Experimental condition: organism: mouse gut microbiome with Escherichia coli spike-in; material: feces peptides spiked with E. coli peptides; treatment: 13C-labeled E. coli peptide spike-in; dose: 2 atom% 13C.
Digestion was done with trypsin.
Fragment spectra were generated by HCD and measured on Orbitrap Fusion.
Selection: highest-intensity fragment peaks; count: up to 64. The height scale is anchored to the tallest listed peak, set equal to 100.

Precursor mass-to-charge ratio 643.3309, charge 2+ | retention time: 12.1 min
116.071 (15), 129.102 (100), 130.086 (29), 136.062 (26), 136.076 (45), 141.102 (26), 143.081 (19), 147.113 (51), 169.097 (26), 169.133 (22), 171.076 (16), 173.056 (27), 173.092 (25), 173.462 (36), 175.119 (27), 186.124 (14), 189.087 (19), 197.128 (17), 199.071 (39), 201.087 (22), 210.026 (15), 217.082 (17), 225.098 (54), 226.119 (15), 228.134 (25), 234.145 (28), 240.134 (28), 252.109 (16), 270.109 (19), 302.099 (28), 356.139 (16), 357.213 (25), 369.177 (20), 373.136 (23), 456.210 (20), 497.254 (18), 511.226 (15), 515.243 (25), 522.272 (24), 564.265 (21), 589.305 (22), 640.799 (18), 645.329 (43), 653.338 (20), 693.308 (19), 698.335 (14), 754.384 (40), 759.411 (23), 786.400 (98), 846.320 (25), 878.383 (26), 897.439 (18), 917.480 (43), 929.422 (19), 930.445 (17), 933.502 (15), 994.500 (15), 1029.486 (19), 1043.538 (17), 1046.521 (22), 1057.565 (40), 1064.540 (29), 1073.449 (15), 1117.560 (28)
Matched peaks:
mz,ion
175.119,y1 +R
589.305,y7
759.411,y9 +GI
917.480,y11 +GT
1046.521,y12 +E
1117.560,y13 +A
169.097,b2 +PA
240.134,b3 +A
369.177,b4 +E
1029.486,y12-NH3
141.102,a2
Peptide call: PAAEGTGISAGGAAR
Reliability: 70%
Alternative assignments: none of these, 30%